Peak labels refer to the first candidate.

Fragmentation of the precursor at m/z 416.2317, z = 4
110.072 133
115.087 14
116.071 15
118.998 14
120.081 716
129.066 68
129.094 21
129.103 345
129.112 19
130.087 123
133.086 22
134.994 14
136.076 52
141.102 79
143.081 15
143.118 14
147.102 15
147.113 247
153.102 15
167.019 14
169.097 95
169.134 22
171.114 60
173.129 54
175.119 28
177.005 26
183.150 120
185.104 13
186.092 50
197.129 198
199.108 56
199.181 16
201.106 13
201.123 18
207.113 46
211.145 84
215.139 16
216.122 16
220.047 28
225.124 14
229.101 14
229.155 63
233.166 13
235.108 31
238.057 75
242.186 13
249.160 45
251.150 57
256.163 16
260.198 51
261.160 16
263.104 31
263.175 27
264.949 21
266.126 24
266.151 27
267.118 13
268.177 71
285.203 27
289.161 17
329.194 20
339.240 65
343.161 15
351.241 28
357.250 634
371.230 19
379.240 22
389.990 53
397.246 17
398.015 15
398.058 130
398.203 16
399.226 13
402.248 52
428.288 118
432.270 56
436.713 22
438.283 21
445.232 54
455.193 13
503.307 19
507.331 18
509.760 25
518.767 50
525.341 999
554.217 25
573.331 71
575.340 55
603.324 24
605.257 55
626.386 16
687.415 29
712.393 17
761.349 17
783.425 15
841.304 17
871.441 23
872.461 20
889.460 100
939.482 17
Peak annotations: 147.11: y1+; 260.20: y2+; 357.25: y3+; 428.29: y4+; 525.34: y5+; 263.18: y5++; 626.39: y6+; 285.20: b2+; 889.46: b8+; 445.23: b8++; 518.77: b9++; 129.10: y1-H2O+; 130.09: y1-NH3+; 242.19: y2-H2O+; 339.24: y3-H2O+; 268.18: b2-NH3+; 871.44: b8-H2O+; 436.71: b8-NH3++; 509.76: b9-H2O++; 141.10: internal-PA-CO; 169.10: internal-PA; 171.11: internal-PT-CO; 183.15: internal-PL-CO; 199.11: internal-PT; 207.11: internal-SF-CO; 211.15: internal-PL; 235.11: internal-SF; 263.10: internal-FN[Deamidated]; 266.15: internal-PAP; 343.16: internal-PTGS; 605.26: internal-PTGSFN[Deamidated]; 120.08: imm. F
Top candidate: KRPTGSFN[Deamidated]FTPAPLK (0.99)
Molecular formula: C77H120N20O21
Calculated monoisotopic mass: 1660.8937 Da
Matched intensity: 67%
Precursor neutral mass: 1660.898 Da

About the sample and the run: The sample was prepared from Homo sapiens. The sample was digested using trypsin. MS/MS fragmentation: HCD.